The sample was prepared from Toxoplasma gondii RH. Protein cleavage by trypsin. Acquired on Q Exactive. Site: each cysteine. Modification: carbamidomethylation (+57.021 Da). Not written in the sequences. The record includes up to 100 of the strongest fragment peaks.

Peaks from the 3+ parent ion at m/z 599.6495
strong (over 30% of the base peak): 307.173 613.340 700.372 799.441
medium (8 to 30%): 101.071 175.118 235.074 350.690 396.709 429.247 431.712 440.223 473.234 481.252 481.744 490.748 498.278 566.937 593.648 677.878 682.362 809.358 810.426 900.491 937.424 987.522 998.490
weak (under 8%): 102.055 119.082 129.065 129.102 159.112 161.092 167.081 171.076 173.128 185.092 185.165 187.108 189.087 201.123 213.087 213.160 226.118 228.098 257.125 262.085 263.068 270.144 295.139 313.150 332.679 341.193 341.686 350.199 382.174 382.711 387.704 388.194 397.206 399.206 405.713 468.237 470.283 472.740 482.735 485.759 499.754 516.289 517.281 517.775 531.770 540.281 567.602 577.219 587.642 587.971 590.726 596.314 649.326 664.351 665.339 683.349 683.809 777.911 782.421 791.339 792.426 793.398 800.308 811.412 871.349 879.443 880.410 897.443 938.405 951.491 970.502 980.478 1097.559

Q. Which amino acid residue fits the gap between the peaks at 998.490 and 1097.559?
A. Delta = 99.069; match: valine (V) (residue mass 99.068).

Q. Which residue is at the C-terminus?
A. R, that is, arginine.

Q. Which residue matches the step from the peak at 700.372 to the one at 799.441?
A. The residue matching the gap of 99.069 is valine (V), residue mass 99.068.

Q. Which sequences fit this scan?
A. QNRVPSQSTVSPQNVR
Probability: 99%

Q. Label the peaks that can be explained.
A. a(1) = 101.07; int. VS-CO = 159.11; int. ST-CO = 161.09; int. PS-H2O = 167.08; int. ST-H2O = 171.08; int. TV-CO = 173.13; y(1) = 175.12; int. PS = 185.09; int. VS = 187.11; int. ST = 189.09; int. TV = 201.12; int. PQ = 226.12; int. PSQ-H2O = 295.14; y(5)++ = 307.17; int. PSQ = 313.15; b(6)-H2O++ = 332.68; b(6)++ = 341.69; y(6)++ = 350.69; b(7)-H2O++ = 396.71; b(7)-NH3++ = 397.21; b(3) = 399.21; b(7)++ = 405.71; b(8)-H2O++ = 440.22; a(4) = 470.28; b(4)-NH3 = 481.25; b(9)-H2O++ = 490.75; b(4) = 498.28; b(9)++ = 499.75; y(4) = 516.29; b(10)-H2O++ = 540.28; precursor-H2O+++ = 593.65; y(5)-NH3 = 596.31; y(5) = 613.34; b(6)-H2O = 664.35; b(6)-NH3 = 665.34; b(6) = 682.36; y(6)-NH3 = 683.35; y(6) = 700.37; y(14)++ = 777.91; y(7)-NH3 = 782.42; b(7)-NH3 = 793.40; y(7) = 799.44; b(7) = 810.43; b(8)-H2O = 879.44; b(8) = 897.44; y(8) = 900.49; y(9)-NH3 = 970.50; b(9)-H2O = 980.48; y(9) = 987.52; b(9) = 998.49; b(10) = 1097.56